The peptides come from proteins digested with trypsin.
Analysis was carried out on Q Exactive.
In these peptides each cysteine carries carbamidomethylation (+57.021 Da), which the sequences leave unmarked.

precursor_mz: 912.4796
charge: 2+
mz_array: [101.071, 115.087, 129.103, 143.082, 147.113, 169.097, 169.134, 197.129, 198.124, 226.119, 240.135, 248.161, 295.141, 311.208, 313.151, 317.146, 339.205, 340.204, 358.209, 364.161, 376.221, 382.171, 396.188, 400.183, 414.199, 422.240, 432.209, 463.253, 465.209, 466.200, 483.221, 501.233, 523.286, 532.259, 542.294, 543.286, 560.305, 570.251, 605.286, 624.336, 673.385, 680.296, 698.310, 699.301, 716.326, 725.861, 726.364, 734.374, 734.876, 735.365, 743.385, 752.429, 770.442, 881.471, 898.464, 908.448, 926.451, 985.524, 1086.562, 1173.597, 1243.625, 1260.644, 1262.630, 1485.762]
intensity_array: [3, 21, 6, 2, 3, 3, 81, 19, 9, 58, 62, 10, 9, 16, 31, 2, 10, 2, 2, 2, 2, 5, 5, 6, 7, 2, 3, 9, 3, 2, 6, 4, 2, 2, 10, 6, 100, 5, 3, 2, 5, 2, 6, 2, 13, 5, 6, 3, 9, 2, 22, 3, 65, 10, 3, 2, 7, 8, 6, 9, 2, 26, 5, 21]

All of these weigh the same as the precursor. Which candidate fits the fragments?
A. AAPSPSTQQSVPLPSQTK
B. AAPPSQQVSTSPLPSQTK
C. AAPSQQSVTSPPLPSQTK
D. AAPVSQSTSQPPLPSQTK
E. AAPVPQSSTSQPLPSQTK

E
Ion matches (b and y): 9 for A, 10 for B, 9 for C, 12 for D and 17 for E.

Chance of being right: 0.99
Peak labels: imm(Q) 101.07, a2 115.09, y1-H2O 129.10, b2 143.08, y1 147.11, internal AP 169.10, internal PV-CO 169.13, internal PV 197.13, internal PQ-CO 198.12, internal PQ 226.12, b3 240.14, y2 248.16, internal PQS-H2O 295.14, a4 311.21, internal PQS 313.15, internal TSQ 317.15, b4 339.21, y3-H2O 358.21, y3 376.22, internal PQSS 400.18, internal TSQP 414.20, internal PVPQ 422.24, y4 463.25, internal PQSST 501.23, internal PLPSQ 523.29, y5-H2O 542.29, y5-NH3 543.29, y5 560.31, internal PLPSQT 624.34, y6 673.39, y14-H2O++ 734.37, y14-NH3++ 734.88, y14++ 743.39, y7-H2O 752.43, y7 770.44, y8-NH3 881.47, a10 898.46, b10-H2O 908.45, b10 926.45, y9 985.52, y10 1086.56, y11 1173.60, y12-NH3 1243.63, y12 1260.64, y14 1485.76